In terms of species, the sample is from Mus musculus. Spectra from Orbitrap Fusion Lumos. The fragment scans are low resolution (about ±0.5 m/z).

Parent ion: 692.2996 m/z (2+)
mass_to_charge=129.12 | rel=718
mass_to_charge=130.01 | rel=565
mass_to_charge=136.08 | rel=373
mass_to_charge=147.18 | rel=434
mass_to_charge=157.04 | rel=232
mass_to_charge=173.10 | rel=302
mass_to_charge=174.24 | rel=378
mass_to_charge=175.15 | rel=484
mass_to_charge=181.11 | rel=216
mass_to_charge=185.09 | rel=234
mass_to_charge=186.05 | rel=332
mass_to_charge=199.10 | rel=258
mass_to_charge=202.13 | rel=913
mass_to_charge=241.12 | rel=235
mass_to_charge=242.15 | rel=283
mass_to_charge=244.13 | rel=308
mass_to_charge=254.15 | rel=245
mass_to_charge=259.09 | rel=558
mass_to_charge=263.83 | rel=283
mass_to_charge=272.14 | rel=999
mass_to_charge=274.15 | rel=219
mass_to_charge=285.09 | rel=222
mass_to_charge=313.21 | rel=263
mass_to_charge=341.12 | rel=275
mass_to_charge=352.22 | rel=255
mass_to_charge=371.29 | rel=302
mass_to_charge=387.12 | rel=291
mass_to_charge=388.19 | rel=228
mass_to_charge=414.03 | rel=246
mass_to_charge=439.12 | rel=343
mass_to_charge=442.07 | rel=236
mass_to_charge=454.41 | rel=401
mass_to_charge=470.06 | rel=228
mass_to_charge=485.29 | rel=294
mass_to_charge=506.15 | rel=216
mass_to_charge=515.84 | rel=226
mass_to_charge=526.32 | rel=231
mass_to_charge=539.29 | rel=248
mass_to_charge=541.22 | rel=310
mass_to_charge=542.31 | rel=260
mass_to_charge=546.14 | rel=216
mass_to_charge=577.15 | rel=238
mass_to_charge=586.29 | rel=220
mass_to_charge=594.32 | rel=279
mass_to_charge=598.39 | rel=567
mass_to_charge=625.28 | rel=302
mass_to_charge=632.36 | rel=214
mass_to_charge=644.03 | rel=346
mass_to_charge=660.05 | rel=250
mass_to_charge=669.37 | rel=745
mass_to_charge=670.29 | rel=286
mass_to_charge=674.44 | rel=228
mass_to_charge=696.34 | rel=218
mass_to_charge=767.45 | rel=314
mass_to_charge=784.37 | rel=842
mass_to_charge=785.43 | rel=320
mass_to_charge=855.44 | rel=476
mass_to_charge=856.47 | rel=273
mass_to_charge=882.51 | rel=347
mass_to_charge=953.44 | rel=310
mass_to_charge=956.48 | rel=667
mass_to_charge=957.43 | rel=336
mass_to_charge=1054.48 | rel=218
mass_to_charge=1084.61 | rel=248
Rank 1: NSGATADAGSIS(+79.97)PR
Confidence: firm, 98%
Elemental formula: C51H87N18O25P | Error: +1.4 ppm | Share of listed intensity explained: 52% | Bonds covered: 10 of 13 | Precursor neutral mass: 1382.585 Da
Ions assigned:
* 157.04 = y1-H2O
* 174.24 = a2
* 175.15 = y1
* 185.09 = b2-NH3
* 202.13 = b2
* 241.12 = b3-H2O
* 242.15 = b3-NH3
* 254.15 = y2-H2O
* 259.09 = b3
* 272.14 = y2
* 313.21 = b4-NH3
* 439.12 = y3
* 485.29 = b6-NH3
* 586.29 = y13-H3PO4²⁺
* 598.39 = y6-H3PO4
* 669.37 = y7-H3PO4
* 696.34 = y6
* 767.45 = y7
* 784.37 = y8-H3PO4
* 785.43 = y8-H3PO4 M+1
* 855.44 = y9-H3PO4
* 856.47 = y9-H3PO4 M+1
* 882.51 = y8
* 953.44 = y9
* 956.48 = y10-H3PO4
* 957.43 = y10-H3PO4 M+1
* 1054.48 = y10
* 1084.61 = y12-H3PO4